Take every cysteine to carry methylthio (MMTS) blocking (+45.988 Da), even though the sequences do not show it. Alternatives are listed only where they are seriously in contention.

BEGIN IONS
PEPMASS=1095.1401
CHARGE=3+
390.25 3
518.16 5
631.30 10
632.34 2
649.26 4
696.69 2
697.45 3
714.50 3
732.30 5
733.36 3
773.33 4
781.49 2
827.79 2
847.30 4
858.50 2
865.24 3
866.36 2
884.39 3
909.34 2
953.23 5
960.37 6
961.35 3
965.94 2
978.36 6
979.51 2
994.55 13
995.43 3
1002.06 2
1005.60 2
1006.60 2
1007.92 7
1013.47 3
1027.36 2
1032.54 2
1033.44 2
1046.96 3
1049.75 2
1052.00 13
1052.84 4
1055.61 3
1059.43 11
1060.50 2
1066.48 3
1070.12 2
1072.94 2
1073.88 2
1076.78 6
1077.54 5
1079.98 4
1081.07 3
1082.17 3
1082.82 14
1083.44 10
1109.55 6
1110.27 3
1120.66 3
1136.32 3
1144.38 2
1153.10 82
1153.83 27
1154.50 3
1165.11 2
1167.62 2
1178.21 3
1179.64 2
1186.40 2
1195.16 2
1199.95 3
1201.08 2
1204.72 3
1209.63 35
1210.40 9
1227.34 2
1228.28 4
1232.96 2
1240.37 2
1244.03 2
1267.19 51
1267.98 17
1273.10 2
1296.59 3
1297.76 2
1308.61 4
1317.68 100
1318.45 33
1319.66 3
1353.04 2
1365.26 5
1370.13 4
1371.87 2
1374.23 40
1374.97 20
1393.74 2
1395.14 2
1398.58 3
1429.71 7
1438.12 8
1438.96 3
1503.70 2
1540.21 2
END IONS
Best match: EDYQLTDISDDGYLCLMSDNGDLREDLK isolated at M+1
Estimated probability: 0.90
Elemental formula: C136H212N34O54S3 | Intensity explained: 51% | Bond coverage: 9 of 27 | Order not fixed by the main ion series: E1-Q4, G12-D19, N20-D22, L23-K28
Fragment annotation:
631.30	b5-H2O or y11^2
649.26	b5
773.33	y6
865.24	b7
866.36	b7 iso1
978.36	b8
979.51	b8 iso1
994.55	y17^2
1052.00	y18^2 or y27^3
1059.43	y9
1060.50	y9 iso1
1109.55	y19^2
1153.10	y20^2
1209.63	y21^2
1267.19	y22^2
1317.68	y23^2
1374.23	y24^2

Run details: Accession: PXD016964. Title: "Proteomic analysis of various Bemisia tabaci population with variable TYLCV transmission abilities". Organism: Bemisia tabaci. The protease used was trypsin. Spectra from LTQ Orbitrap Velos. Expect fragment mass errors of up to 0.5 m/z.